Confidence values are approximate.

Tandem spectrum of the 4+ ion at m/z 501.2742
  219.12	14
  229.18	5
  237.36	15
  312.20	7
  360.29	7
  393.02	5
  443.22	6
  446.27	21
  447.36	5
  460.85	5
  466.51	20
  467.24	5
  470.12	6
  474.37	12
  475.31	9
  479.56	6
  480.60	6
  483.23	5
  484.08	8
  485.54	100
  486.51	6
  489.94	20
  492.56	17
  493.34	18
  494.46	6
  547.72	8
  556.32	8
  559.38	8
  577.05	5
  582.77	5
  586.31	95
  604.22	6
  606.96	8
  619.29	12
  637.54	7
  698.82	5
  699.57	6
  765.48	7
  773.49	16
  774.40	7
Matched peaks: 219.12 a2, 229.18 b2-H2O, 237.36 y4++, 360.29 y3, 466.51 y13+++, 493.34 b4, 494.46 b4 isotope, 586.31 y16+++, 619.29 y17+++, 765.48 b14++
Assignment: M(ox)VDMLNAGEKLPVDLKGR
Conf.: tentative
Close rivals: MVDM(ox)LNAGEKLPVDLKGR, doubtful
Measured neutral mass: 2001.068 Da

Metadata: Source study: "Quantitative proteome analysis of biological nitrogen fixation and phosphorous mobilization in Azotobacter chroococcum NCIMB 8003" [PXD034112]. Experimental condition: organism: Azotobacter chroococcum; strain: NCIMB 8003; material: cells. Enzyme: trypsin. Acquisition details: instrument Orbitrap Fusion, fragmentation CID. The fragment scans are low resolution (about ±0.5 m/z).